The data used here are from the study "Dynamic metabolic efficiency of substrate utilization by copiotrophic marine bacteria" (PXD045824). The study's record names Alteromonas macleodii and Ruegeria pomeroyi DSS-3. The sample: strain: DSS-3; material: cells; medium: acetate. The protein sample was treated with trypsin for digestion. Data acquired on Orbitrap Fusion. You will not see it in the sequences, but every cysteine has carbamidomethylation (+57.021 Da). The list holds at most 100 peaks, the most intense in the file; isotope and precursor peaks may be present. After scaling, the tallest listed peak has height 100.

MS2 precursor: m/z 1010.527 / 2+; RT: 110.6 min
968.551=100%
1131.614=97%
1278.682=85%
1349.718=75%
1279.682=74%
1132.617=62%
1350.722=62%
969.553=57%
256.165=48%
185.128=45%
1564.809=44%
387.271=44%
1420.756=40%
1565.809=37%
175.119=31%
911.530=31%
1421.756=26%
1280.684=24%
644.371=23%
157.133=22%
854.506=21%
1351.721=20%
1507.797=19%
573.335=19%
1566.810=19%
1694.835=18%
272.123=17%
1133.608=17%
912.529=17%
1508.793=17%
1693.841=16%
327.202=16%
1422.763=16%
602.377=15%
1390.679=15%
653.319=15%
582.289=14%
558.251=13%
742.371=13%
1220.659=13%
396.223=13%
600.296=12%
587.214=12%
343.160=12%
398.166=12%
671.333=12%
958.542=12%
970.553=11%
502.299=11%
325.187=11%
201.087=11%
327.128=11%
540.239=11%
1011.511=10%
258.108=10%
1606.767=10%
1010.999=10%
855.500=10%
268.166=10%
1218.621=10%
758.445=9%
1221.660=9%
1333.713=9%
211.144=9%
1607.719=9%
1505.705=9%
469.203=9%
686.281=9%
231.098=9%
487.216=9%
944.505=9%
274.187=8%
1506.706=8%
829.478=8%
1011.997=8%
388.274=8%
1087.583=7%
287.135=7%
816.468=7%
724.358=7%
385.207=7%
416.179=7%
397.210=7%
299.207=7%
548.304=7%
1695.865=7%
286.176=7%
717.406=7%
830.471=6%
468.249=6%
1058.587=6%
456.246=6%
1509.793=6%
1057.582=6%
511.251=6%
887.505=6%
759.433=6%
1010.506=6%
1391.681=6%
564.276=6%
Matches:
* ALAAEGSAAFYGGPIAADIVR	0.99
Formula: C91H142N24O28 | Bond coverage: 18 of 20 | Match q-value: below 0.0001 | Organism: Ruegeria pomeroyi | Order not shown by the fragments: A1-L2, P14-I15
Matched peaks: 157.133 a2, 175.119 y1, 185.128 b2, 201.087 int AE, 211.144 int PI, 256.165 b3, 258.108 int AEG, 268.166 int GPI, 272.123 int AAE, 274.187 y2, 287.135 int GSAA, 299.207 a4, 325.187 int GGPI, 327.202 b4, 385.207 int LAAE, 387.271 y3, 388.274 y3 M+1, 456.246 b5, 502.299 y4, 573.335 y5, 582.289 b7-H2O, 600.296 b7, 644.371 y6, 653.319 b8-H2O, 671.333 b8, 724.358 b9-H2O, 742.371 b9, 854.506 y8, 911.530 y9, 912.529 y9 M+1, 968.551 y10, 969.553 y10 M+1, 970.553 y10 M+2, 1131.614 y11, 1132.617 y11 M+1, 1278.682 y12, 1279.682 y12 M+1, 1280.684 y12 M+2, 1349.718 y13, 1350.722 y13 M+1, 1351.721 y13 M+2, 1420.756 y14, 1421.756 y14 M+1, 1422.763 y14 M+2, 1507.797 y15, 1508.793 y15 M+1, 1509.793 y15 M+2, 1564.809 y16, 1565.809 y16 M+1, 1566.810 y16 M+2, 1693.841 y17, 1694.835 y17 M+1